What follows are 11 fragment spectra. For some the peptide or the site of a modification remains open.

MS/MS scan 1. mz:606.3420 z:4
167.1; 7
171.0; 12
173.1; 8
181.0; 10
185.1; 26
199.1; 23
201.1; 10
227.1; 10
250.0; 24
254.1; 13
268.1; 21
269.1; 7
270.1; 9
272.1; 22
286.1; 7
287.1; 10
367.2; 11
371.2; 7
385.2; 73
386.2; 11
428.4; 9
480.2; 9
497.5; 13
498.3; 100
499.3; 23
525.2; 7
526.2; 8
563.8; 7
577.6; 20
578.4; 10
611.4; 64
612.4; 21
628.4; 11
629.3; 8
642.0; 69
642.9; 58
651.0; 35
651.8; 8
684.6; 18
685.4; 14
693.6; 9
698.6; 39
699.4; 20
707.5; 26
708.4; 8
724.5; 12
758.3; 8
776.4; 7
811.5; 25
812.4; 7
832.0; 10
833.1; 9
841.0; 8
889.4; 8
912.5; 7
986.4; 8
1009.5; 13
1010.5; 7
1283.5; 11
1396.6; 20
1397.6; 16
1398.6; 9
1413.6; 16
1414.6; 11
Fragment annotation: 498.3: y4, 385.2: y3, 642.0: b10-H2O 2+, 611.4: y5, 698.6: b11-H2O 2+, 651.0: b10 2+, 707.5: b11 2+, 185.1: y1, 811.5: y7, 499.3: y4 M+1, 272.1: y2, 612.4: y5 M+1, 1413.6: b11, 1009.5: y9, 254.1: y2-H2O, 724.5: y6, 367.2: y3-H2O, 628.4: a5, 1414.6: b11 M+1, 1283.5: b10-NH3, 386.2: y3 M+1, 287.1: a2, 480.2: y4-H2O, 889.4: b7-NH3, 841.0: b14-H2O 2+, 526.2: b4-NH3, 776.4: b6-NH3, 525.2: b4-H2O, 912.5: y8, 167.1: y1-H2O, 812.4: y7 M+1
Best hit: QWLDLHLHQEIPTSLLILSR(+10.01)
Posterior probability: 0.99
Elemental formula: C105[13C]6H178N26[15N]4O30
Precursor neutral mass: 2421.339 Da

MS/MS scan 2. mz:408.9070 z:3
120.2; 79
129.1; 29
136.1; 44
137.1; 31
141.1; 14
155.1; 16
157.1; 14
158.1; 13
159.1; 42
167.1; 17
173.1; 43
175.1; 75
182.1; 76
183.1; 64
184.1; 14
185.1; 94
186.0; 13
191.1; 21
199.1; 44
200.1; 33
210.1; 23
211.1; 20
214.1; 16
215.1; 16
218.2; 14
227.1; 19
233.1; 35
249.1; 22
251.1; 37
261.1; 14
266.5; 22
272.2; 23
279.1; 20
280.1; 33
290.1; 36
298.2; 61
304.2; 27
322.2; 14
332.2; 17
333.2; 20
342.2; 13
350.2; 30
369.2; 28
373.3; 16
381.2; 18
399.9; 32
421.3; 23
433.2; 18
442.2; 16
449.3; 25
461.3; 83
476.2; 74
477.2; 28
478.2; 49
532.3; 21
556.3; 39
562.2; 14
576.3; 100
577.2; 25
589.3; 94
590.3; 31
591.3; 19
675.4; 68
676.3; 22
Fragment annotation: 576.3: y4, 185.1: y1, 461.3: y3, 675.4: y5, 298.2: y2, 136.1: immonium Y, 350.2: b3, 449.3: b4, 577.2: y4 M+1, 421.3: a4, 676.3: y5 M+1, 532.3: b5-H2O, 333.2: b3-NH3, 332.2: b3-H2O, 167.1: y1-H2O, 218.2: b2-H2O
Best hit: K(+8.01)VNVTVDYIR(+10.01)
Posterior probability: 0.99
Elemental formula: C42[13C]12H91N9[15N]6O16
Precursor neutral mass: 1223.699 Da

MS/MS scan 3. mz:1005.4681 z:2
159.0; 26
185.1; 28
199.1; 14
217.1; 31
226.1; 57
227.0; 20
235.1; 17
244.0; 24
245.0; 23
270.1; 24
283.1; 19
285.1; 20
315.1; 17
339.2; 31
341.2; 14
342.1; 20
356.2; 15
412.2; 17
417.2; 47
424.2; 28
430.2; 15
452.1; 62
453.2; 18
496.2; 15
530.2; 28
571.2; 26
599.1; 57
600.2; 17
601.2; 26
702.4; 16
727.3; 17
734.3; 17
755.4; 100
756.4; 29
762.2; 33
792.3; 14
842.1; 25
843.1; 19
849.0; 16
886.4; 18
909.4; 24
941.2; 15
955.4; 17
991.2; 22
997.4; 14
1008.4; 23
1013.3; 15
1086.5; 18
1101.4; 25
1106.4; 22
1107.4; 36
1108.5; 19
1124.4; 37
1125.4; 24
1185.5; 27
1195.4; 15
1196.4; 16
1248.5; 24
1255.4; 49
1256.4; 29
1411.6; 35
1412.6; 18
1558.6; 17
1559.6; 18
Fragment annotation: 755.4: y6, 452.1: b4, 599.1: b5, 226.1: b2-H2O, 1255.4: b10, 417.2: y3, 1124.4: b9, 1107.4: b9-NH3, 1411.6: y11, 762.2: b6, 756.4: y6 M+1, 1256.4: b10 M+1, 530.2: y4, 424.2: a4, 571.2: a5, 1101.4: y9, 244.0: b2, 1248.5: y10, 1125.4: b9 M+1, 270.1: y2, 909.4: b7, 1106.4: b9-H2O, 1108.5: b9-NH3 M+1, 453.2: b4 M+1, 886.4: y7, 1559.6: y12 M+1, 1412.6: y11 M+1, 315.1: b3, 734.3: a6, 1558.6: y12, 600.2: b5 M+1
Best hit: DQAHFYFSQMPQIFDK(+8.01)
Posterior probability: 0.99
Elemental formula: C87[13C]6H128N20[15N]2O26S
Precursor neutral mass: 2008.922 Da

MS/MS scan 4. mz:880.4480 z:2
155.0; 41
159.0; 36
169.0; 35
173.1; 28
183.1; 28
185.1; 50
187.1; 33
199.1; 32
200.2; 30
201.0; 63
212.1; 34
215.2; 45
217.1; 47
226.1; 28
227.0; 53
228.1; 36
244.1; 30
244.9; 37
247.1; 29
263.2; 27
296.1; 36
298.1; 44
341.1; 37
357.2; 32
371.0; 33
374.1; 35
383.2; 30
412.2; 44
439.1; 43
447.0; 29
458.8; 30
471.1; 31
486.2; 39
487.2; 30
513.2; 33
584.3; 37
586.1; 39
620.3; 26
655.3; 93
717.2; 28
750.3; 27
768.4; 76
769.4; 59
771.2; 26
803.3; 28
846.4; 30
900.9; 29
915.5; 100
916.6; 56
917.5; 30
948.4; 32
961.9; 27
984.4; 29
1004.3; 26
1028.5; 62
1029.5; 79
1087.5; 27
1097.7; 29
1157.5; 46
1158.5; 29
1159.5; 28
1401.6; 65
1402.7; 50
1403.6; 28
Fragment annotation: 915.5: y8, 655.3: y6, 768.4: y7, 1401.6: y12, 1028.5: y9, 916.6: y8 M+1, 227.0: b2-NH3, 185.1: y1, 1402.7: y12 M+1, 1157.5: y10, 298.1: y2, 412.2: y3, 439.1: b4-NH3, 341.1: b3-H2O, 584.3: y5, 513.2: y4, 244.1: b2, 226.1: b2-H2O, 1087.5: b9-H2O
Best hit: QDDPFELFIAATNIR(+10.01)
Posterior probability: 0.99
Elemental formula: C73[13C]6H120N16[15N]4O25
Precursor neutral mass: 1758.881 Da

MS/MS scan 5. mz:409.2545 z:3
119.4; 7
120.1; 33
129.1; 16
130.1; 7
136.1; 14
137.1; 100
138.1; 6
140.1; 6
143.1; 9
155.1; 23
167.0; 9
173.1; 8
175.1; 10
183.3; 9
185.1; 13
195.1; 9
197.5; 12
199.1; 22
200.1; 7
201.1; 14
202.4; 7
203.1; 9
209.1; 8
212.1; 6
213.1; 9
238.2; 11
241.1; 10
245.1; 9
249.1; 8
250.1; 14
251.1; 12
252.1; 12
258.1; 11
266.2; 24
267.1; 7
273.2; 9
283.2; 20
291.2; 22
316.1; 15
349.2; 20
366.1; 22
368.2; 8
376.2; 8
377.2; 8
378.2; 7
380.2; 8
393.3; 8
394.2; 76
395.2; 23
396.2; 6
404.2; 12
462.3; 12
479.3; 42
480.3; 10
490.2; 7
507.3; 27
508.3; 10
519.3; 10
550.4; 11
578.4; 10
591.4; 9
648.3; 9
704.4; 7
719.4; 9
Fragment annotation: 137.1: y1-H2O, 394.2: b3, 479.3: a4, 507.3: b4, 266.2: b2, 395.2: b3 M+1, 155.1: y1, 291.2: y2, 404.2: y3, 238.2: a2, 578.4: b5, 519.3: y4, 508.3: b4 M+1, 648.3: y5, 273.2: y2-H2O, 719.4: y6, 249.1: b2-NH3, 376.2: b3-H2O, 490.2: b4-NH3
Best hit: R(+10.01)VQLAEDLK(+8.01)K(+8.01)
Posterior probability: 0.99
Elemental formula: C34[13C]18H94N8[15N]8O16
Precursor neutral mass: 1224.742 Da

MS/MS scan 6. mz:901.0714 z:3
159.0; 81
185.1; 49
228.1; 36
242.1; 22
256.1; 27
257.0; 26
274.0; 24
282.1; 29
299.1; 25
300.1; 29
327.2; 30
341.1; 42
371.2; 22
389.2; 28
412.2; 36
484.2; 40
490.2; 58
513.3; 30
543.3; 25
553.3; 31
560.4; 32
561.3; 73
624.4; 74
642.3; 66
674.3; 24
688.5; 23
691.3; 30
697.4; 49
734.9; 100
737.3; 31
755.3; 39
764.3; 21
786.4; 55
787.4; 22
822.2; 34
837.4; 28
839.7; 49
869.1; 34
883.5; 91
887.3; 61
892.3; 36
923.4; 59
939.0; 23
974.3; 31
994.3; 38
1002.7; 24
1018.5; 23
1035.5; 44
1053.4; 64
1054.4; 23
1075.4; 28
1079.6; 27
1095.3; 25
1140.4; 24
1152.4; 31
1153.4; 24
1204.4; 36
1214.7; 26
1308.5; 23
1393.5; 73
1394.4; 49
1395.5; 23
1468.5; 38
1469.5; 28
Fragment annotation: none
Best hit: no confident match
Precursor neutral mass: 2700.192 Da

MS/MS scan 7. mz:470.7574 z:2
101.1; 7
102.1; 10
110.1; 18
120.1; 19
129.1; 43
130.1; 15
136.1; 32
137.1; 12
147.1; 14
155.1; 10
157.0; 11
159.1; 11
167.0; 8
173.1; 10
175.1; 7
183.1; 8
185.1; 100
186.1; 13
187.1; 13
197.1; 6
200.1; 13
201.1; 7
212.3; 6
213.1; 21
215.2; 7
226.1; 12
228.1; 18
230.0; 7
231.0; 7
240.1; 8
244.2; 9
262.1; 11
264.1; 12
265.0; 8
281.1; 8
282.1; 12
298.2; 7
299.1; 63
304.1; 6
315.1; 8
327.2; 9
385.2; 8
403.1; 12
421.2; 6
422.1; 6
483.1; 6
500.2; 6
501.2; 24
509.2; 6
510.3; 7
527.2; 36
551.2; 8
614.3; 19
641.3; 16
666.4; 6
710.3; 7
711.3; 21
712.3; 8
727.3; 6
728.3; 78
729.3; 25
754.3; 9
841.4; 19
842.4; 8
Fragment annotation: 185.1: y1 or a2, 728.3: y6, 299.1: y2, 527.2: b5, 729.3: y6 M+1, 501.2: y4, 711.3: y6-NH3, 213.1: b2, 614.3: y5, 841.4: y7, 282.1: y2-NH3, 327.2: b3, 281.1: y2-H2O, 712.3: y6-NH3 M+1, 842.4: y7 M+1, 167.0: y1-H2O, 710.3: y6-H2O, 510.3: b5-NH3, 421.2: y7 2+, 509.2: b5-H2O, 483.1: y4-H2O
Best hit: VINLSDNR(+10.01)
Posterior probability: 0.98
Elemental formula: C32[13C]6H67N9[15N]4O14
Precursor neutral mass: 939.500 Da

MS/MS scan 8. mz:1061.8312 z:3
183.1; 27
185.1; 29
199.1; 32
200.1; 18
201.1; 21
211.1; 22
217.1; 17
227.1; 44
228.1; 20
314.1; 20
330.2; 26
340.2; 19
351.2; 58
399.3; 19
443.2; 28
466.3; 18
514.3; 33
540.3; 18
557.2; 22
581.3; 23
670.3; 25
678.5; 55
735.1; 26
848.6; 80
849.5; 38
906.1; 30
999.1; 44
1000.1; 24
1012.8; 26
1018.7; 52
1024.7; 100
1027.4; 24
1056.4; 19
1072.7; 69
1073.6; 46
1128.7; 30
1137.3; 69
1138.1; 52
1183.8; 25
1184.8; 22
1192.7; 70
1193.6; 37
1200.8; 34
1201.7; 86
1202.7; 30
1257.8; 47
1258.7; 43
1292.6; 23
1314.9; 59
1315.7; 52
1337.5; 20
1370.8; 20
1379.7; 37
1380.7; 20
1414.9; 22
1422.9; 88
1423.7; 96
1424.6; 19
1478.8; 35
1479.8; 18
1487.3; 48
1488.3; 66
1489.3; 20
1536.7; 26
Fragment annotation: 1422.9: y24 2+, 848.6: y15 2+, 1072.7: y18 2+, 1137.3: y19 2+, 1314.9: y22 2+, 351.2: y2, 1487.3: y25 2+, 1257.8: y21 2+, 999.1: y17 2+, 1200.8: y20 2+, 514.3: y8 2+, 906.1: y16 2+, 185.1: y1, 183.1: a2, 735.1: y13 2+, 1012.8: b18-H2O 2+, 670.3: b6, 1027.4: y8, 581.3: y4, 211.1: b2, 1337.5: y12-H2O, 399.3: y6 2+ or a4, 340.2: b3, 466.3: y3
Best hit: LPESENLQEFWDNLIGGVDMVTDDDR(+10.01)R(+10.01)
Posterior probability: 0.99
Elemental formula: C123[13C]12H207N29[15N]8O49S
Precursor neutral mass: 3182.472 Da

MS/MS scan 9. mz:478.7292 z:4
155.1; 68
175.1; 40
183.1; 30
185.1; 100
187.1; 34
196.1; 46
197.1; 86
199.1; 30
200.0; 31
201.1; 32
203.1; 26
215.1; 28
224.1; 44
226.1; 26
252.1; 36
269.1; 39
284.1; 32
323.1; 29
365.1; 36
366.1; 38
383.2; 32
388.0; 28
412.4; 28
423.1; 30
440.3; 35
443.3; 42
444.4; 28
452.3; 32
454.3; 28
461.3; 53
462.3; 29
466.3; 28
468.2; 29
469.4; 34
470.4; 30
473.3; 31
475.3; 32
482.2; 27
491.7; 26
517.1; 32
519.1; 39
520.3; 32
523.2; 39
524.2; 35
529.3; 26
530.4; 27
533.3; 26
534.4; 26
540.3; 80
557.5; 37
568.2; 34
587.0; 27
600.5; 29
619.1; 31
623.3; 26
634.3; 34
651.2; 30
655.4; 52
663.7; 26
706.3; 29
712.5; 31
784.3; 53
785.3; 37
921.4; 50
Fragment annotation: 185.1: y1, 540.3: y4, 461.3: y7 2+, 784.3: y6, 655.4: y5, 921.4: y7, 224.1: b2-H2O, 284.1: y2, 323.1: b3-H2O, 706.3: b6-NH3, 454.3: b4-H2O, 663.7: y10 2+
Best hit: QLVMNHMHHEDQQVR(+10.01)
Posterior probability: 0.99
Elemental formula: C72[13C]6H124N24[15N]4O24S2
Precursor neutral mass: 1910.888 Da

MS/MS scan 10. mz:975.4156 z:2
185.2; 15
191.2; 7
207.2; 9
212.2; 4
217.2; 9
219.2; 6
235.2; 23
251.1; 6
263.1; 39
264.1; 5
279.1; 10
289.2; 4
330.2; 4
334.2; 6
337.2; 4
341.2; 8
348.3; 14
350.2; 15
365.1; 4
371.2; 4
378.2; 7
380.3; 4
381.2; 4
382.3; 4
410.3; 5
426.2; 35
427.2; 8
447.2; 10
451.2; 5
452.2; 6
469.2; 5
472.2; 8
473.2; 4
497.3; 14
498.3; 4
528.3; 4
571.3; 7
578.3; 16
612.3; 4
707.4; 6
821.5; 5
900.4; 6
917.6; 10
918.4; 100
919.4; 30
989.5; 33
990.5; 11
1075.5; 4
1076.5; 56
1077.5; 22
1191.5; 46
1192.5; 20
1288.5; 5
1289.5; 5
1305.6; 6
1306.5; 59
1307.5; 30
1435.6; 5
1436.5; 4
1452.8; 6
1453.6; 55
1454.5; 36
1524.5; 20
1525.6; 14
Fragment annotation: 918.4: y7, 1306.5: y11, 1076.5: y9, 1453.6: y12, 1191.5: y10, 263.1: b2, 1454.5: y12 M+1, 426.2: b3, 989.5: y8, 919.4: y7 M+1, 1307.5: y11 M+1, 235.2: a2, 1077.5: y9 M+1, 1192.5: y10 M+1, 1524.5: y13, 578.3: y4, 185.2: y1, 348.3: y2, 1525.6: y13 M+1, 497.3: b4, 990.5: y8 M+1, 447.2: y3, 427.2: b3 M+1, 707.4: y5, 900.4: y7-H2O, 1289.5: y11-NH3, 469.2: a4, 1288.5: y11-H2O, 821.5: y6, 1435.6: y12-H2O, 330.2: y2-H2O, 498.3: b4 M+1
Best hit: FDYAFDDSAPNEMVYR(+10.01)
Posterior probability: 0.99
Elemental formula: C81[13C]6H118N16[15N]4O29S
Precursor neutral mass: 1948.817 Da

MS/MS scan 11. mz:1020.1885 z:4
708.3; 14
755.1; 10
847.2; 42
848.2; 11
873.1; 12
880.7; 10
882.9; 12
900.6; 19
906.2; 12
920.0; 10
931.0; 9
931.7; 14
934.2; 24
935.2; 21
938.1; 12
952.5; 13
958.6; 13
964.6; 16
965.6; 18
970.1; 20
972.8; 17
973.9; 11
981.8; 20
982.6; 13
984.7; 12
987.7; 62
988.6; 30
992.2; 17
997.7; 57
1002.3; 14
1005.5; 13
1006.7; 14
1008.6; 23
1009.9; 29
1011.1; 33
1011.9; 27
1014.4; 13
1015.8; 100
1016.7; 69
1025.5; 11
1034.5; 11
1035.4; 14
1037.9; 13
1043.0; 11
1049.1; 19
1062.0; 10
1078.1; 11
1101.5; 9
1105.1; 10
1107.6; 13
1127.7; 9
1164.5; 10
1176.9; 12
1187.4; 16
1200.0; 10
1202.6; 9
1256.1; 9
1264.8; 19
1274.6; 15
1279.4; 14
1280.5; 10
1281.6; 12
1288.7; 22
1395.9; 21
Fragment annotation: none
Best hit: unassigned
Precursor neutral mass: 4076.725 Da

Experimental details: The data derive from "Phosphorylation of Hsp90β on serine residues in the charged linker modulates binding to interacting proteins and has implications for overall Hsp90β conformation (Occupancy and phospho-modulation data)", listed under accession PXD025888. Species of origin: Homo sapiens. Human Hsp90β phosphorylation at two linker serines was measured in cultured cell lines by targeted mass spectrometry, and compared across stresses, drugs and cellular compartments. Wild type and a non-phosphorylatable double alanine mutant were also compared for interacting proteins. The experiment used Orbitrap Fusion as its mass spectrometer. Expect fragment mass errors of up to 0.5 m/z.